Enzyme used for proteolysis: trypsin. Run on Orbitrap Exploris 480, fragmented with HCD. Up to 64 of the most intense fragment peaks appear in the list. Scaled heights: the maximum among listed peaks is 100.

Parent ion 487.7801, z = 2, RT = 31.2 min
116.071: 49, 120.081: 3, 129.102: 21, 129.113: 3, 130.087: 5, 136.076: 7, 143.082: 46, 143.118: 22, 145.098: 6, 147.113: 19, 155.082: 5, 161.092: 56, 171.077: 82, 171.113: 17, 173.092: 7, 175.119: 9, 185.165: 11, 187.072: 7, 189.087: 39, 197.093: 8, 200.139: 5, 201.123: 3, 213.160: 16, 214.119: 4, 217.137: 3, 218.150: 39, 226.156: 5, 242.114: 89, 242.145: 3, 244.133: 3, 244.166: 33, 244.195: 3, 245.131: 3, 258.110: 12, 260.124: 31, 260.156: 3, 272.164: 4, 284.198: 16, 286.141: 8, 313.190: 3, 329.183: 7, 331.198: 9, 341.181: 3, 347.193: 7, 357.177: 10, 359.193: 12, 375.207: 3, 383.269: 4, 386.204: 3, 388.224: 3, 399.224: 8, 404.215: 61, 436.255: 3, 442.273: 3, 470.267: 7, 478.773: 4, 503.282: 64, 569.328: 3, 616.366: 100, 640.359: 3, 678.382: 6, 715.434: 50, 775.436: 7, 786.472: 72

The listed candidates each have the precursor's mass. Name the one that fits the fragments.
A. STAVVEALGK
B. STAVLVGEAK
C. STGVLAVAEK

Answer B: STAVLVGEAK. Tally of matched b and y ions: 7 for A, 11 for B and 4 for C.

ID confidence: confident, 99%
Fragment assignments:
m/z 147.113: y1
m/z 218.150: y2
m/z 347.193: y3
m/z 404.215: y4
m/z 503.282: y5
m/z 616.366: y6
m/z 715.434: y7
m/z 786.472: y8
m/z 189.087: b2
m/z 260.124: b3
m/z 359.193: b4
m/z 129.102: y1-H2O
m/z 130.087: y1-NH3
m/z 200.139: y2-H2O
m/z 201.123: y2-NH3
m/z 329.183: y3-H2O
m/z 386.204: y4-H2O
m/z 171.077: b2-H2O
m/z 242.114: b3-H2O
m/z 341.181: b4-H2O
m/z 161.092: a2
m/z 331.198: a4
m/z 478.773: precursor-H2O++
m/z 143.118: internal-AV-CO
m/z 145.098: internal-TA-CO
m/z 155.082: internal-TA-H2O
m/z 171.113: internal-AV
m/z 173.092: internal-TA
m/z 185.165: internal-VL-CO
m/z 187.072: internal-GE
m/z 213.160: internal-VL
m/z 258.110: internal-GEA
m/z 284.198: internal-AVL
m/z 286.141: internal-VGE
m/z 357.177: internal-VGEA
m/z 399.224: internal-LVGE